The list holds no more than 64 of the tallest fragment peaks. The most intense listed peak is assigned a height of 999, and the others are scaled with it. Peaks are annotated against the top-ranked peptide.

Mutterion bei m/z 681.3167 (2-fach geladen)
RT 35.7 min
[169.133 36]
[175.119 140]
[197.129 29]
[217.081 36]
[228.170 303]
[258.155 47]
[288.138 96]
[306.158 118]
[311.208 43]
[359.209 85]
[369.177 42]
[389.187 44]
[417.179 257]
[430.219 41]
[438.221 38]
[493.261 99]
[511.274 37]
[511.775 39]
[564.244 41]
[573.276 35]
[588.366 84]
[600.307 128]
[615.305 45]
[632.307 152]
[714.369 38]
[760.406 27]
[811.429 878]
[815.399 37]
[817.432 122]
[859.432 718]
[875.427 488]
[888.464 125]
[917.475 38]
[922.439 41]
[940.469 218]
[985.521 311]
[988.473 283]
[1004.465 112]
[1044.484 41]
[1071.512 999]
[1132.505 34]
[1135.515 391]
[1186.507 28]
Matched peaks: 175.119 = y1, 760.406 = y6, 817.432 = y7, 888.464 = y8, 985.521 = y9, 493.261 = y9^2+, 573.276 = y10^2+, 217.081 = b2
Plausible peptides:
* TDC[+57.0215]PAGGDKVWR (prob. 90%)
Mods: carbamidomethylation on C3; Calculated monoisotopic mass: 1360.6194 Da; From protein: Kininogen (LOC106584303, A0A1S3PBB7); Protein positions: 89-100; Order not fixed by the main ion series: T1-D2, G7-W11

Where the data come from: Sampled organism(s): Salmo salar. The sample: material: blood plasma. The peptides come from proteins digested with trypsin. Spectrometer: Q Exactive.